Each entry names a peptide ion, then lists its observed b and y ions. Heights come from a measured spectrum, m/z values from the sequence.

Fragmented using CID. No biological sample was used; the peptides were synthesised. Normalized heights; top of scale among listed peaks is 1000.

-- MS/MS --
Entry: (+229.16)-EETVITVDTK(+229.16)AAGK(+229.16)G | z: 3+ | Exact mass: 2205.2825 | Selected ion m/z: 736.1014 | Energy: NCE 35
359.213, int 40 <b1>
433.297, int 50 <y2>
488.255, int 80 <b2>
490.319, int 80 <y3>
495.329, int 40 <y6++>
545.853, int 1000 <y7++>
561.356, int 90 <y4>
589.303, int 70 <b3>
603.366, int 100 <y8++>
632.393, int 100 <y5>
652.901, int 40 <y9++>
688.371, int 170 <b4>
703.424, int 170 <y10++>
759.966, int 130 <y11++>
787.956, int 60 <b10++>
801.456, int 130 <b5>
809.501, int 70 <y12++>
823.474, int 100 <b11++>
858.993, int 60 <b12++>
860.024, int 160 <y13++>
887.504, int 50 <b13++>
902.503, int 60 <b6>
924.546, int 110 <y14++>
989.651, int 140 <y6>
1001.572, int 30 <b7>
1090.698, int 20 <y7>
1116.599, int 200 <b8>
1205.725, int 20 <y8>

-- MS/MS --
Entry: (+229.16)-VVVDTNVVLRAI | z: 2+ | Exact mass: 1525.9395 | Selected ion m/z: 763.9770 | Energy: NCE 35
329.239, int 240 <b1>
359.240, int 30 <y3>
428.307, int 220 <b2>
443.279, int 50 <y8++>
472.324, int 40 <y4>
527.375, int 140 <b3>
571.393, int 50 <y5>
642.402, int 800 <b4>
662.911, int 490 <b10++>
670.461, int 40 <y6>
698.430, int 180 <b11++>
743.450, int 40 <b5>
784.504, int 40 <y7>
857.493, int 190 <b6>
885.552, int 1000 <y8>
956.561, int 190 <b7>
1000.579, int 220 <y9>
1055.630, int 150 <b8>
1099.647, int 250 <y10>
1168.714, int 50 <b9>
1198.715, int 430 <y11>

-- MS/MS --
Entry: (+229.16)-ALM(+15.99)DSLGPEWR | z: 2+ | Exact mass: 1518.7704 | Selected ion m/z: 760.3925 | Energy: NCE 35
361.198, int 556 <y2>
644.315, int 111 <y5>
676.354, int 556 <b4>
844.431, int 1000 <y7>
876.470, int 111 <b6>
1159.587, int 333 <b9>

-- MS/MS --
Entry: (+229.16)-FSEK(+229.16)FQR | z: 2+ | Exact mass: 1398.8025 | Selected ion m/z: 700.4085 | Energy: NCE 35
303.178, int 42 <y2>
377.239, int 292 <b1>
404.256, int 302 <y4++>
450.246, int 135 <y3>
464.271, int 167 <b2>
468.777, int 62 <y5++>
475.789, int 167 <b4++>
512.293, int 146 <y6++>
549.323, int 167 <b5++>
593.313, int 1000 <b3>
613.353, int 760 <b6++>
807.504, int 760 <y4>
936.546, int 135 <y5>
950.571, int 125 <b4>
1023.578, int 573 <y6>
1097.640, int 115 <b5>
1225.698, int 688 <b6>

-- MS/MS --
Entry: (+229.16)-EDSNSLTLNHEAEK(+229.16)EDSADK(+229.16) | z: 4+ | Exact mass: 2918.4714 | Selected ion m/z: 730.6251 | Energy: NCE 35
359.213, int 56 <b1>
376.276, int 389 <y1>
382.703, int 37 <y5++>
447.224, int 19 <y6++>
460.585, int 19 <y8+++>
474.240, int 148 <b2>
491.303, int 93 <y2>
527.279, int 37 <y10+++>
561.272, int 74 <b3>
562.340, int 93 <y3>
572.965, int 463 <y11+++>
610.979, int 111 <y12+++>
625.853, int 352 <y7++>
648.674, int 167 <y13+++>
649.372, int 796 <y4>
670.836, int 315 <b10++>
675.315, int 130 <b4>
676.353, int 333 <b14+++>
682.357, int 315 <y14+++>
690.375, int 222 <y8++>
719.367, int 315 <b15+++>
725.893, int 56 <y9++>
735.357, int 37 <b11++>
749.062, int 19 <y16+++>
757.710, int 1000 <b16+++>
762.347, int 185 <b5>
764.399, int 111 <y5>
770.876, int 93 <b12++>
786.720, int 93 <b17+++>
787.076, int 37 <y17+++>
790.414, int 778 <y10++>
810.399, int 148 <b18+++>
816.087, int 204 <y18+++>
835.397, int 111 <b13++>
848.742, int 185 <b19+++>
854.429, int 56 <y19+++>
858.944, int 259 <y11++>
875.431, int 185 <b6>
893.441, int 56 <y6>
915.965, int 537 <y12++>
972.507, int 204 <y13++>
976.478, int 93 <b7>
1014.026, int 56 <b14++>
1023.031, int 93 <y14++>
1089.562, int 111 <b8>
1203.605, int 148 <b9>

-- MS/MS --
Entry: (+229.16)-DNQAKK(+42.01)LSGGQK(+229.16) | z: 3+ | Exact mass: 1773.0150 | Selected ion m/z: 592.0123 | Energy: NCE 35
252.671, int 10 <y2++>
309.692, int 10 <y4++>
345.197, int 30 <b1>
353.208, int 40 <y5++>
376.276, int 340 <y1>
393.719, int 60 <b5++>
409.750, int 60 <y6++>
459.240, int 20 <b2>
478.772, int 290 <b6++>
494.803, int 80 <y7++>
504.334, int 210 <y2>
535.314, int 1000 <b7++>
558.851, int 50 <y8++>
561.356, int 380 <y3>
578.830, int 390 <b8++>
587.299, int 60 <b3>
607.341, int 110 <b9++>
618.377, int 590 <y4>
635.851, int 130 <b10++>
658.336, int 20 <b4>
699.881, int 260 <b11++>
705.409, int 920 <y5>
715.420, int 40 <y11++>
786.431, int 80 <b5>
818.493, int 150 <y6>
956.536, int 40 <b6>
988.599, int 30 <y7>
1069.620, int 30 <b7>